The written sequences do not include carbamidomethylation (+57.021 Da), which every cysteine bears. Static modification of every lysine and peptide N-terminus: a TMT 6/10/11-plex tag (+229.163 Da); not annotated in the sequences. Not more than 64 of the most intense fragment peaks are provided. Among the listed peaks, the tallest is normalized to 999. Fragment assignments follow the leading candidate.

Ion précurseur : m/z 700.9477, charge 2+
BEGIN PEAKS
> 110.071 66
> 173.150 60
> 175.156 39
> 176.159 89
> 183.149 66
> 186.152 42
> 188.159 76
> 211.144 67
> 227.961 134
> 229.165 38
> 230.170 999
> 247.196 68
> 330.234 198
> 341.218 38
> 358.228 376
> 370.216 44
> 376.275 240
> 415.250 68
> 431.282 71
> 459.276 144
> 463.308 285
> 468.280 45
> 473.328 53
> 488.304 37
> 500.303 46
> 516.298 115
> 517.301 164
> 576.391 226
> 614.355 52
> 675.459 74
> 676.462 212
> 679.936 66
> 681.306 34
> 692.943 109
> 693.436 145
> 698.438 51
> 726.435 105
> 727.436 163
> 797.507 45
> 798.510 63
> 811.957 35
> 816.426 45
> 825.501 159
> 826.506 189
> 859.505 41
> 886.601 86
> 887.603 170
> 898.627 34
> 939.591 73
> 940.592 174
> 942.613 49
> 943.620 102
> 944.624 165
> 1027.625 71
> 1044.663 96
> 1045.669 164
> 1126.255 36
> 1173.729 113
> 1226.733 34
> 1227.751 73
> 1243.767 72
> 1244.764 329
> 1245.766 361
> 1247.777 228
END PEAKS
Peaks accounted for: y1 at 376.275; y2 at 463.308; y3 at 576.391; y4 at 675.459; y7 at 942.613; b1 at 358.228; b2 at 459.276; b3 at 516.298; b5 at 726.435; b6 at 825.501; a1 at 330.234; a2 at 431.282; a3 at 488.304; a5 at 698.438; a6 at 797.507; tag ion at 230.170
Call: QTGPIVISK
Probability correct: 99%
Mods: only the fixed ones | Molecular formula: C58[13C]8H115N13[15N]2O17 | Mass error: +0.3 ppm | Share of listed intensity explained: 40% | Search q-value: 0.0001 | Protein match: Small ribosomal subunit protein eS19A (RpS19a, P39018) | Location: 148-156 | Protein's organism: Drosophila melanogaster

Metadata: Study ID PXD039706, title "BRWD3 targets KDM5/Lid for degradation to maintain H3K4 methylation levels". The sample derives from Drosophila melanogaster. Sample details: material: embryos; time: 18-24 h after egg laying; extract: anti-HA immunoprecipitation; mixed conditions: BRWD3-HA IP and Oregon-R control IP, 3 replicates each. Digestion protease: trypsin. For these measurements the instrument was Orbitrap Fusion and fragmentation was done by HCD.